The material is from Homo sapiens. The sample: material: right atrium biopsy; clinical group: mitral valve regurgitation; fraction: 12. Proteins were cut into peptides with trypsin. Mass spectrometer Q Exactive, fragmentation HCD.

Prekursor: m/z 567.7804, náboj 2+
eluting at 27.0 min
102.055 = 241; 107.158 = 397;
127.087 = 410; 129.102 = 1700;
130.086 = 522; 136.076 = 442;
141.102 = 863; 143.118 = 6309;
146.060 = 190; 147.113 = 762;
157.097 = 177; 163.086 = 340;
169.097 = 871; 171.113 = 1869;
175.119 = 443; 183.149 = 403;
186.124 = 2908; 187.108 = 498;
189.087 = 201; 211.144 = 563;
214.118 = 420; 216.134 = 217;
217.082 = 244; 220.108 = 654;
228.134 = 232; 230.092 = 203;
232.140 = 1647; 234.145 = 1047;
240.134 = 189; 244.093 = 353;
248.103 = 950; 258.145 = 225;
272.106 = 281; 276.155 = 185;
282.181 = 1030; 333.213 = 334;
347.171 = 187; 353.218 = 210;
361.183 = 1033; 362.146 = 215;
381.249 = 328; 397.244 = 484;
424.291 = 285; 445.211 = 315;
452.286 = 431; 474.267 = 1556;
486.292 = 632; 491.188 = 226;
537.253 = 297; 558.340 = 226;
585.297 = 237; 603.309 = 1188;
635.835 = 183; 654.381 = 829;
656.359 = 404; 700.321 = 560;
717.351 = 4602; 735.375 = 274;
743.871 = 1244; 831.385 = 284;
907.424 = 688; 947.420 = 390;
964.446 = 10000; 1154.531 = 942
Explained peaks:
y1 +R 175.119
y2 +G 232.140
y3 +E 361.183
y4 +L 474.267
y5 +E 603.309
y6 +N 717.351
y7 +W[Trp->Kynurenin] 907.424
y8 +G 964.446
b2 +AV 171.113
b3 +G 228.134
y5-H2O 585.297
y6-NH3 700.321
y7-H2O++ 445.211
y8-NH3 947.420
a2 143.118
int(VG-CO) 129.102
int(VG) 157.097
int(GW[Trp->Kynurenin]-CO) 220.108
int(NE) 244.093
int(GW[Trp->Kynurenin]) 248.103
int(VGW[Trp->Kynurenin]) 347.171
int(GW[Trp->Kynurenin]N) 362.146
int(GW[Trp->Kynurenin]NE) 491.188
immonium E 102.055
Candidate: AVGW[Trp->Kynurenin]NELEGR 0.90
Mods: oxidation to kynurenine on W4; Elemental formula: C48H75N15O17; Monoisotopic mass: 1133.5465 Da; Mass error: -0.3 ppm; Intensity explained: 63%; Cleavages seen: 8 of 9; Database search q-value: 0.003; From protein: Pterin-4-alpha-carbinolamine dehydratase (PCBD1, P61457); Location: 22-31; Neutral mass: 1133.546 Da